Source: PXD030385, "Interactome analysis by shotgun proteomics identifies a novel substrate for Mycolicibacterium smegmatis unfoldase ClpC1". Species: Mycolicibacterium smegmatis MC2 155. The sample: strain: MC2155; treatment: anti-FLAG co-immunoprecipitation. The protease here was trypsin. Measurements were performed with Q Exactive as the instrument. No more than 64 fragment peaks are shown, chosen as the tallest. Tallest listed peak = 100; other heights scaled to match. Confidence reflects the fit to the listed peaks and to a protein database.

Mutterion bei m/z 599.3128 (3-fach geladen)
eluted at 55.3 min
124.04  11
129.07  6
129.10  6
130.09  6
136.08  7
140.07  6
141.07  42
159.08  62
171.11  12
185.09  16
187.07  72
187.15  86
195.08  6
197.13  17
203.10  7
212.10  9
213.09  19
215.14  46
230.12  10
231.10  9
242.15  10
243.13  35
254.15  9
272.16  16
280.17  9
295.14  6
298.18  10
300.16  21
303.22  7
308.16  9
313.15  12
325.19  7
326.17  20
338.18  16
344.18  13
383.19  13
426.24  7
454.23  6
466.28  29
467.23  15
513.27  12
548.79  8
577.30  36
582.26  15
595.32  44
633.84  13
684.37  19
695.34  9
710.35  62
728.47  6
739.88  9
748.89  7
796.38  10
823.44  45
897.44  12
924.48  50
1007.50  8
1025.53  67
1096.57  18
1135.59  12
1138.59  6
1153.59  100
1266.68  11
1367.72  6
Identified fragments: y2 +RK (303.22) | y3 +Y (466.28) | y4 +E (595.32) | y5 +D (710.35) | y6 +L (823.44) | y7 +T (924.48) | y8 +T (1025.53) | y8^2+ (513.27) | y9 +A (1096.57) | y9^2+ (548.79) | y10 +G (1153.59) | y10^2+ (577.30) | y11 +I (1266.68) | y11^2+ (633.84) | y12 +T (1367.72) | y12^2+ (684.37) | y13^2+ +Q[+0.9840] (748.89) | b2 +GE (187.07) | b3 +L (300.16) | y1-H2O (129.10) | y1-NH3 (130.09) | y7-NH3^2+ (454.23) | y10-H2O (1135.59) | y13-H2O^2+ (739.88) | a2 (159.08) | a3 (272.16) | int GA (129.07) | int IG (171.11) | int TT-H2O (185.09) | int TI-CO (187.15) | int TI-H2O (197.13) | int TT (203.10) | int GAT-H2O (212.10) | int Q[+0.9840]T-H2O (213.09) | int TI (215.14) | int GAT (230.12) | int Q[+0.9840]T (231.10) | int IGA (242.15) | int EL (243.13) | int LQ[+0.9840]T-H2O (326.17) | int LQ[+0.9840]T (344.18) | imm. Y (136.08)
Candidate: GELQ[+0.9840]TIGATTLDEYRK
How sure: 98%
PTMs: deamidation on Q4
Formula: C77H126N20O29
Theoretical neutral mass: 1794.9000 Da
Mass error: +9.2 ppm
Intensity explained: 81%
Backbone bonds with an ion: 13 of 15
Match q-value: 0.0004
Source protein: ATP-dependent Clp protease ATP-binding subunit ClpC1 (clpC1, A0R574)
Protein positions: 315-330
Protein's organism: Mycolicibacterium smegmatis
Stretches of unproven order: G1-E2, R15-K16